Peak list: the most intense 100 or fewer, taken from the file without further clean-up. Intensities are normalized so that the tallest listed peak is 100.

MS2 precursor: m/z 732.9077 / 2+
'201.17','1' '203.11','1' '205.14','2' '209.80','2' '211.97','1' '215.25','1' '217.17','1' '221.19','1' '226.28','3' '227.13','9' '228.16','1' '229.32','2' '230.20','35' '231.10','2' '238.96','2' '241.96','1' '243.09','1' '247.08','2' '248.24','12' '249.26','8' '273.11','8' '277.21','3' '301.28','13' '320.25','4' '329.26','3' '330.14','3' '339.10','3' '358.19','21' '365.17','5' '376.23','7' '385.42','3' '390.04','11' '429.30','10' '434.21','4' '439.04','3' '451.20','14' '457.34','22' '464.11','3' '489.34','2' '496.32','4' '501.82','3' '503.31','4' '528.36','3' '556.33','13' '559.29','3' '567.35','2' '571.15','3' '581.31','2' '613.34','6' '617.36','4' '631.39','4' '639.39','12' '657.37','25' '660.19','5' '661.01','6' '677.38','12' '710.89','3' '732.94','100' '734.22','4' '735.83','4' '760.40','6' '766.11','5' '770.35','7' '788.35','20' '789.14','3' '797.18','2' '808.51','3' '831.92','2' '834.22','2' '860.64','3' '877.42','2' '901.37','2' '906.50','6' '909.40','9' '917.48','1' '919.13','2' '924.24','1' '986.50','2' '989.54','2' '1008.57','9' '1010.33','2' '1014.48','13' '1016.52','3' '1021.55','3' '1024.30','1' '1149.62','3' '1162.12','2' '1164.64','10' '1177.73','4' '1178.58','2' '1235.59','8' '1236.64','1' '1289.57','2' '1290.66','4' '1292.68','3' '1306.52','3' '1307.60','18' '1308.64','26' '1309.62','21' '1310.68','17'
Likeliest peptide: [TMT6plex]-AGVVTMPEYLR (0.99)
PTMs: a TMT 6/10/11-plex tag on the N-terminus
Elemental formula: C63[13C]4H110N15[15N]O18S
Source protein: Sodium/glucose cotransporter 1 (Slc5a1, Q8C3K6)
Organism: Mus musculus
Residues whose order the peaks leave open: P7-E8, Y9-L10
Annotation: 451.20 y3 +YLR; 677.38 y5 +PE; 339.10 y5²⁺; 808.51 y6 +M; 909.40 y7 +T; 1008.57 y8 +V; 1164.64 y10 +GV; 301.28 b1 +[TMT6plex]-A; 358.19 b2 +G; 457.34 b3 +V; 556.33 b4 +V; 657.37 b5 +T; 788.35 b6 +M; 1014.48 b8 +PE; 1290.66 b10 +YL; 434.21 y3-NH3; 639.39 b5-H2O; 770.35 b6-H2O; 273.11 a1; 429.30 a3; 528.36 a4; 760.40 a6; 986.50 a8; 1149.62 a9

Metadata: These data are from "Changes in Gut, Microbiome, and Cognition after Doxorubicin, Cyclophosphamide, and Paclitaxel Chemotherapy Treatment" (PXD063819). Organism(s): Mus musculus. For digestion, trypsin was used. Instrument: Orbitrap Eclipse. Fragment tolerance: 0.5 m/z.